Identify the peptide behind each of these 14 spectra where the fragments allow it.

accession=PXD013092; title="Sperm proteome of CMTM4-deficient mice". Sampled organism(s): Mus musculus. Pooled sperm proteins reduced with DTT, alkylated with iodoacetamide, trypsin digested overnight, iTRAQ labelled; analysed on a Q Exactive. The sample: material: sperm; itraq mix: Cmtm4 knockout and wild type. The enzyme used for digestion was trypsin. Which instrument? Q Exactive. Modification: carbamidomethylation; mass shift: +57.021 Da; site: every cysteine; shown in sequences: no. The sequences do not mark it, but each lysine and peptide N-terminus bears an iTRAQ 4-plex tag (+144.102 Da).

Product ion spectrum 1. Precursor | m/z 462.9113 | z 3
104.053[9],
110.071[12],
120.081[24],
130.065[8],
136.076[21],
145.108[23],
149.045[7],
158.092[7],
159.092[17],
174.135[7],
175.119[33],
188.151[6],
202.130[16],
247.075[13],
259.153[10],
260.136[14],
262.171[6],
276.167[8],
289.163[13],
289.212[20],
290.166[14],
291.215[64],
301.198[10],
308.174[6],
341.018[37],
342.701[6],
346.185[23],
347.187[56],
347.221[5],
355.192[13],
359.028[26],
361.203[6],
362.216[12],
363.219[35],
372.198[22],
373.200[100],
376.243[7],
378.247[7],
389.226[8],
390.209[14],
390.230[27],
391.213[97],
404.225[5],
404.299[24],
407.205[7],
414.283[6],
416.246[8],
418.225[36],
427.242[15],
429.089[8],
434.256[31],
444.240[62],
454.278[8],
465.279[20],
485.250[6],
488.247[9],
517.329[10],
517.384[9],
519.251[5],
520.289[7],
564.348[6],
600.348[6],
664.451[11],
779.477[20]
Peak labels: no assignments
Peptide candidates: unidentified
Measured neutral mass: 1385.712 Da

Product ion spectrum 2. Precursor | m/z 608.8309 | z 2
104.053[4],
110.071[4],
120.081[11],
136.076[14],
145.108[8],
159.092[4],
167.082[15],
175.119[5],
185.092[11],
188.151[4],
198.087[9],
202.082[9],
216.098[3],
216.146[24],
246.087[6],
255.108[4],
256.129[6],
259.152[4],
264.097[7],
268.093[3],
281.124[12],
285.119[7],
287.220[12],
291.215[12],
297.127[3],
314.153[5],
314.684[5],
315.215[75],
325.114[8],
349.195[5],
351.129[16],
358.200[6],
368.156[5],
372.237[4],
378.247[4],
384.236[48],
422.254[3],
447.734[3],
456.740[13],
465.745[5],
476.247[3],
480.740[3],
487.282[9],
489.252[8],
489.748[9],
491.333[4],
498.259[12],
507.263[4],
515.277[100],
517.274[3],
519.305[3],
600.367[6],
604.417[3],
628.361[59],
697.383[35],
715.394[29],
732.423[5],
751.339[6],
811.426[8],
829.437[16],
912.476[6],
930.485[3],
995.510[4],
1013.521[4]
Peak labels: no assignments
Peptide candidates: no reliable match
Measured neutral mass: 1215.647 Da

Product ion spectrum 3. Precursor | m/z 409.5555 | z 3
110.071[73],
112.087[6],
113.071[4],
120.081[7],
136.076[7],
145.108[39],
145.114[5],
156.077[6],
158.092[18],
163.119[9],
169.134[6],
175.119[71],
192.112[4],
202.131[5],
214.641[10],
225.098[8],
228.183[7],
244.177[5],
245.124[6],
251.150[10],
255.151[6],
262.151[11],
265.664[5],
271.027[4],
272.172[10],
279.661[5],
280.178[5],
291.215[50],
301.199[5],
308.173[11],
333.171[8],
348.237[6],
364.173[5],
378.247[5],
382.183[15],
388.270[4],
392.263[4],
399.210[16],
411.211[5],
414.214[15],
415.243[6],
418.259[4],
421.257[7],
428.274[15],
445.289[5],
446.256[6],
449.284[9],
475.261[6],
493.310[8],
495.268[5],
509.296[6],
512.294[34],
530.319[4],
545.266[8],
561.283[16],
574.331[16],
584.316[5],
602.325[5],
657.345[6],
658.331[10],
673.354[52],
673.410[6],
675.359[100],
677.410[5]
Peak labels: y1+ (291.215), y2+ (428.274), y2++ (214.641), b1+ (202.131), b2+ (333.171), b3+ (446.256), b4+ (561.283), a3+ (418.259), imm(H) (110.071), whole tag (145.108)
Peptide candidates:
1) GMLDTHHK: 0.75
Measured neutral mass: 1225.645 Da

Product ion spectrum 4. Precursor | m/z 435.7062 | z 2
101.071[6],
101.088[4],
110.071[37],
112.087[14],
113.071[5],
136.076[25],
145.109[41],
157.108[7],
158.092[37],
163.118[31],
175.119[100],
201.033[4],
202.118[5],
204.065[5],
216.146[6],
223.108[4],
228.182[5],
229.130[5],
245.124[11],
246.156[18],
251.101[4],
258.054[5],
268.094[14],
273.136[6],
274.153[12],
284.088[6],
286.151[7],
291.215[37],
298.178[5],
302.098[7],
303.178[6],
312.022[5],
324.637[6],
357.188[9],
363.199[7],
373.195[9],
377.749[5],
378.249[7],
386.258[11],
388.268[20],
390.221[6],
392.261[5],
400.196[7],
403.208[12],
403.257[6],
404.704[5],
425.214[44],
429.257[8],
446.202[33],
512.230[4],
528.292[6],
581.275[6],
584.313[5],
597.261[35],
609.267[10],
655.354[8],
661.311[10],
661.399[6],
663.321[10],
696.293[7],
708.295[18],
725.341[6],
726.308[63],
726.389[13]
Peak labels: no assignments
Peptide candidates: not identified
Measured neutral mass: 869.398 Da

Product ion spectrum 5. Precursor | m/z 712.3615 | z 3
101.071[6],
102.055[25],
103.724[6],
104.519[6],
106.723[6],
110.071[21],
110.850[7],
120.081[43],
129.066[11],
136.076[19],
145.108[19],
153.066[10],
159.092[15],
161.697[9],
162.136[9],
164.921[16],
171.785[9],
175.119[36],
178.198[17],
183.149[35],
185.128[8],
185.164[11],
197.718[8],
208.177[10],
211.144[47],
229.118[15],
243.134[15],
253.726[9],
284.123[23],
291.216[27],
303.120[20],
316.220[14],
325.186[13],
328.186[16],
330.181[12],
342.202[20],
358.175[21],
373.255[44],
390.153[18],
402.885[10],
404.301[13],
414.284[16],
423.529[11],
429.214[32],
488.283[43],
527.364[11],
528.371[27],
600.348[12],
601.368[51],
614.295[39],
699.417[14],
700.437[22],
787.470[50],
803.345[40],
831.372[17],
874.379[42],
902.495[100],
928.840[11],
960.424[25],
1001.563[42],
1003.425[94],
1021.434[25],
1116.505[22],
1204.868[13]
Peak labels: no assignments
Peptide candidates: unknown
Measured neutral mass: 2134.063 Da

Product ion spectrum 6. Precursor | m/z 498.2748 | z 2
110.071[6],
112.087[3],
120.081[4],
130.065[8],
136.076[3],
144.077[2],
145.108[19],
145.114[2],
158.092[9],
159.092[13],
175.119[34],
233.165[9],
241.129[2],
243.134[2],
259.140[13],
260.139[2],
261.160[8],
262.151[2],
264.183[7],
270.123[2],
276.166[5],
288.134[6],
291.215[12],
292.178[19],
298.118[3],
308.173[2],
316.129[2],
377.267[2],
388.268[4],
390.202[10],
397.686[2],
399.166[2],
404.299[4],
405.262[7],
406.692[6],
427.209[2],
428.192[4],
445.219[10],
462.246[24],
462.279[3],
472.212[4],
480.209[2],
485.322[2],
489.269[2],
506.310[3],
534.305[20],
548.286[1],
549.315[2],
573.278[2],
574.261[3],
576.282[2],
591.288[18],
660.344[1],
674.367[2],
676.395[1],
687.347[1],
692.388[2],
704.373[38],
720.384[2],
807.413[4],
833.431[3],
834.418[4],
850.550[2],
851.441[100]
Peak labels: no assignments
Peptide candidates: no peptide assigned
Measured neutral mass: 994.535 Da

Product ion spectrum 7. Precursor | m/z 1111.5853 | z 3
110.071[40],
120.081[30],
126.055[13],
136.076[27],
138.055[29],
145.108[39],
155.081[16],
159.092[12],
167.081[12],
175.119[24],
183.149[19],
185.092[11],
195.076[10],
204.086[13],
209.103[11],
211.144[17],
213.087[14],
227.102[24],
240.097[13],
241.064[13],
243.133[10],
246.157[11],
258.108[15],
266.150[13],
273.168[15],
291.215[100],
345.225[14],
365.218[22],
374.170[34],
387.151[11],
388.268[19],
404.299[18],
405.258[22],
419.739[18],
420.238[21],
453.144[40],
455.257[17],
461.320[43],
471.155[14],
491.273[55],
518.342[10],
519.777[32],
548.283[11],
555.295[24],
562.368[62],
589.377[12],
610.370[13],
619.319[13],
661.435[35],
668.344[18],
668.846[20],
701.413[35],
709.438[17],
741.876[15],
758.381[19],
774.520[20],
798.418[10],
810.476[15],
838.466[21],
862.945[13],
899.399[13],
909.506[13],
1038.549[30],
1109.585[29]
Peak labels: no assignments
Peptide candidates: no peptide assigned
Measured neutral mass: 3331.734 Da

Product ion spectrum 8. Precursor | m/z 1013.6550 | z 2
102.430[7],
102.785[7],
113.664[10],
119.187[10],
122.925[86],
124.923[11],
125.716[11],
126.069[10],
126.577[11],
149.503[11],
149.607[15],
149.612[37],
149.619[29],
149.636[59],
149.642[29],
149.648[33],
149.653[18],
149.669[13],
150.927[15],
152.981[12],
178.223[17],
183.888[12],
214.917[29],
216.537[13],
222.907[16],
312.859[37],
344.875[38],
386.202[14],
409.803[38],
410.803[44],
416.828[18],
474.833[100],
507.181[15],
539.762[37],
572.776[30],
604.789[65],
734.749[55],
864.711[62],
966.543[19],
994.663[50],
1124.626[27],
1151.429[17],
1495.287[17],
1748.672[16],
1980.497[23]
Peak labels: no assignments
Peptide candidates: no peptide assigned
Measured neutral mass: 2025.295 Da

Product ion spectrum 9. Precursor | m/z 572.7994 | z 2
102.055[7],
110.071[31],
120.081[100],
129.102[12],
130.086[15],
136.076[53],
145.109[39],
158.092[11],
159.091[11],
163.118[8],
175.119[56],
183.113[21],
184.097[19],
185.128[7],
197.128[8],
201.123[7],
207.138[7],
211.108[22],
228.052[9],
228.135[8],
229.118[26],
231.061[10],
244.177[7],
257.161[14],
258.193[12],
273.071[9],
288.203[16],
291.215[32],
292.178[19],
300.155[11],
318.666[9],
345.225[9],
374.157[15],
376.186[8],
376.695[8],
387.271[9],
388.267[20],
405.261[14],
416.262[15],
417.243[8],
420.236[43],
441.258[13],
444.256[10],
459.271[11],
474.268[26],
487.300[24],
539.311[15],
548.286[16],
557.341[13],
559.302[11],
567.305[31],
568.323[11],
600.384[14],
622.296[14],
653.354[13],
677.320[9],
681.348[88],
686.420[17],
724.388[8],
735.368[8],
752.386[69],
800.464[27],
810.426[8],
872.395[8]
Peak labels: no assignments
Peptide candidates: no confident match
Measured neutral mass: 1143.584 Da

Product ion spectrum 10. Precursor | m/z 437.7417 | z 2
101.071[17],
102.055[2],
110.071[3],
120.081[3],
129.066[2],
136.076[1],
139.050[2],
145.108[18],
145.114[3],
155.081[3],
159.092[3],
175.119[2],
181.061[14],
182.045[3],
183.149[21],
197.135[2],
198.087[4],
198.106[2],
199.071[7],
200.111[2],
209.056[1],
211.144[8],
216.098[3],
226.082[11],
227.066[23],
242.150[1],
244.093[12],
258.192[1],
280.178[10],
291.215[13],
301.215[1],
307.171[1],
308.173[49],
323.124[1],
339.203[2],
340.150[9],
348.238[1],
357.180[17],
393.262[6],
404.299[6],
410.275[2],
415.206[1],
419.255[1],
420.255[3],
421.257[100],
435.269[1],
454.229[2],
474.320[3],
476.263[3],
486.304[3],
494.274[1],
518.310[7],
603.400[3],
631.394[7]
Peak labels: no assignments
Peptide candidates: none found
Measured neutral mass: 873.469 Da

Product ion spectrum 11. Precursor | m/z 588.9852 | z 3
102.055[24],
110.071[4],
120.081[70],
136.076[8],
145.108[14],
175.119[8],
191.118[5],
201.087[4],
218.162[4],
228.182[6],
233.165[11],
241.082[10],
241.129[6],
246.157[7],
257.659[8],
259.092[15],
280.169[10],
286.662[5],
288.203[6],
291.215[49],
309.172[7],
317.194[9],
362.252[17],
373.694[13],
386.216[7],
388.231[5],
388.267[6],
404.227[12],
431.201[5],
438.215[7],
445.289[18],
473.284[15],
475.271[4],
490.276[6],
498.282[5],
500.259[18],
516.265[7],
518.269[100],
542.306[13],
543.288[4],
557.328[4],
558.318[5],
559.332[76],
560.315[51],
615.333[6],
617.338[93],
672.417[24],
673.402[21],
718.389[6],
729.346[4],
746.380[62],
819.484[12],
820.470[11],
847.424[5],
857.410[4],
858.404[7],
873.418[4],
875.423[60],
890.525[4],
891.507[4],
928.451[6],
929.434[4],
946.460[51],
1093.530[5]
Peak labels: no assignments
Peptide candidates: no confident match
Measured neutral mass: 1763.934 Da

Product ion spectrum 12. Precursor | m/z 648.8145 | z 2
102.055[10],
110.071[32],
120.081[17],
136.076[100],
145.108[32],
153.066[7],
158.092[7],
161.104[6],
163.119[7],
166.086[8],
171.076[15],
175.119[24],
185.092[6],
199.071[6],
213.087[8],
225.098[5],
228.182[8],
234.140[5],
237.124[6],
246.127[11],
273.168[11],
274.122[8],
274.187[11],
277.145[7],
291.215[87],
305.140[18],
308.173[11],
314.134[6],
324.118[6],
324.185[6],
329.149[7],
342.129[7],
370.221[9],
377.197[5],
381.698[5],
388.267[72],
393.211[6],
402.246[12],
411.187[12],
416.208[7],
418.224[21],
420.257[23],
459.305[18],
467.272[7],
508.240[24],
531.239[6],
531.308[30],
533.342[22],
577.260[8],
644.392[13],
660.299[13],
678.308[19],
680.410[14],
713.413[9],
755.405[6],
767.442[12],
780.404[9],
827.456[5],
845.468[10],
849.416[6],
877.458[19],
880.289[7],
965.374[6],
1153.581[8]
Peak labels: no assignments
Peptide candidates: no peptide assigned
Measured neutral mass: 1295.614 Da

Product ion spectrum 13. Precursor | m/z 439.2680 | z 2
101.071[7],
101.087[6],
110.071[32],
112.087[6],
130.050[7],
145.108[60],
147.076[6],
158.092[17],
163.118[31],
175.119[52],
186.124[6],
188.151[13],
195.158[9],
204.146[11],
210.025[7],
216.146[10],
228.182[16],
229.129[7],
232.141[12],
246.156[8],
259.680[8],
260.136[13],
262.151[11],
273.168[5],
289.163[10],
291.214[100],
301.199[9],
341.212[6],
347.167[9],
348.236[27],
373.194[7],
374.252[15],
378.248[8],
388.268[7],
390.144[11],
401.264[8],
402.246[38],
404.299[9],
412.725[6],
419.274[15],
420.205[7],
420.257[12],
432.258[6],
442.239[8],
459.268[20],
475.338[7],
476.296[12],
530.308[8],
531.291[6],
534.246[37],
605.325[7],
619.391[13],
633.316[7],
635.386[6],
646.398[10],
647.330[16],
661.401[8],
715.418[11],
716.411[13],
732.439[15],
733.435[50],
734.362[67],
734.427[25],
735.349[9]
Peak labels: no assignments
Peptide candidates: no reliable match
Measured neutral mass: 876.521 Da

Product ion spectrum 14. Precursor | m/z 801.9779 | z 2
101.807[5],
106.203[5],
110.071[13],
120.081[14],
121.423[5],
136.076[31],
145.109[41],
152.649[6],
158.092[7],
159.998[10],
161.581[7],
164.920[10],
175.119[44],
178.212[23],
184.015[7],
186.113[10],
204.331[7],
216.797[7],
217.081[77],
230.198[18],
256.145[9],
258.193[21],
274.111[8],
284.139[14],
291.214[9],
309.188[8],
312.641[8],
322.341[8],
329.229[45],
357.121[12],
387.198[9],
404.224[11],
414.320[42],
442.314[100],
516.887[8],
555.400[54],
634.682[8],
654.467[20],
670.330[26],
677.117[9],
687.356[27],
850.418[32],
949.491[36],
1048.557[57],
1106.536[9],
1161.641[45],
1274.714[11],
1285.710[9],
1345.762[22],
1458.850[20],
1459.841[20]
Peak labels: no assignments
Peptide candidates: not identified
Measured neutral mass: 1601.941 Da